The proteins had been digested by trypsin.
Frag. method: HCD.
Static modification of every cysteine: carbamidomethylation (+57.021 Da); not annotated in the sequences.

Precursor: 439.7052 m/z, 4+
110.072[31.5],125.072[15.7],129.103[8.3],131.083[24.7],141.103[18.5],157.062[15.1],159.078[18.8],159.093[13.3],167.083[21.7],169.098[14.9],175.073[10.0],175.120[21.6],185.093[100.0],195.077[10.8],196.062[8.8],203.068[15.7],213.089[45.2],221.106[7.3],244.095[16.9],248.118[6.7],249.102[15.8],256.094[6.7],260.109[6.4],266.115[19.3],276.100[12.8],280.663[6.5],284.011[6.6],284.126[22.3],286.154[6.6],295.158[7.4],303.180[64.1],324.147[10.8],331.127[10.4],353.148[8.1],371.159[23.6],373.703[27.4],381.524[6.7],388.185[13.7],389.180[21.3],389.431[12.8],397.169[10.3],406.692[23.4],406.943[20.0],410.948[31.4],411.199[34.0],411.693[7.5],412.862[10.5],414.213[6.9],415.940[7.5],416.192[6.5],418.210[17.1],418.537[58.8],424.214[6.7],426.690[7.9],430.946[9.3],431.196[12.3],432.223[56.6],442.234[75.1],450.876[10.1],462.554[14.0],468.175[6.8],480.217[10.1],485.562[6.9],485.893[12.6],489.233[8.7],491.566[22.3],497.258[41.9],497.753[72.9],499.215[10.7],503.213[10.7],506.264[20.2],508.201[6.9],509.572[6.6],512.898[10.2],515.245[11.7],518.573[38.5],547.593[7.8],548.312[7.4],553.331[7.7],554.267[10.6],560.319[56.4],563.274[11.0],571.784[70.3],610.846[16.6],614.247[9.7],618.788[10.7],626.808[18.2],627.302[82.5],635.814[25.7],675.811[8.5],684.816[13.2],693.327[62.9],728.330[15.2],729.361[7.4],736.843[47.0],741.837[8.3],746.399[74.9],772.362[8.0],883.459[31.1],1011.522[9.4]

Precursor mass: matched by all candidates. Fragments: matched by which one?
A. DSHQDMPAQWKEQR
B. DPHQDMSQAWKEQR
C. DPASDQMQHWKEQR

It is C, DPASDQMQHWKEQR.

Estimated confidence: near certain
Peak annotations: 185.093 [a2], 627.302 [y9-NH3++], 442.234 [y6++], 746.399 [y5], 497.753 [y7-NH3++], 571.784 [y8++], 303.180 [y2], 693.327 [y10++], 432.223 [y3], 560.319 [y4], 736.843 [y11++], 213.089 [b2], 497.258 [y7-H2O++], 411.199 [y13++++ isotope], 110.072 [immonium H], 410.948 [y13++++], 883.459 [y6], 373.703 [y5++], 635.814 [y9++], 131.083 [int AS-CO], 371.159 [b4], 491.566 [y11+++], 284.126 [b3], 175.120 [y1], 506.264 [y7++], 266.115 [b3-H2O], 159.078 [int AS], 141.103 [int PA-CO], 626.808 [y9-H2O++], 244.095 [int DQ], 203.068 [int SD], 728.330 [y11-NH3++], 169.098 [int PA], 462.554 [y10+++], 159.093 [immonium W], 684.816 [y10-NH3++], 515.245 [y12+++], 563.274 [y8-NH3++], 324.147 [int HW], 195.077 [b2-H2O], 499.215 [int PASDQ], 331.127 [int SDQ], 397.169 [int MQH], 175.073 [int SD-CO], 614.247 [b6], 1011.522 [y7], 353.148 [b4-H2O], 772.362 [y12++], 547.593 [y13+++], 295.158 [y6+++], 414.213 [y3-H2O], 468.175 [b5-H2O], 381.524 [y8+++], 424.214 [y9+++], 286.154 [y2-NH3], 280.663 [y4++], 260.109 [int QM]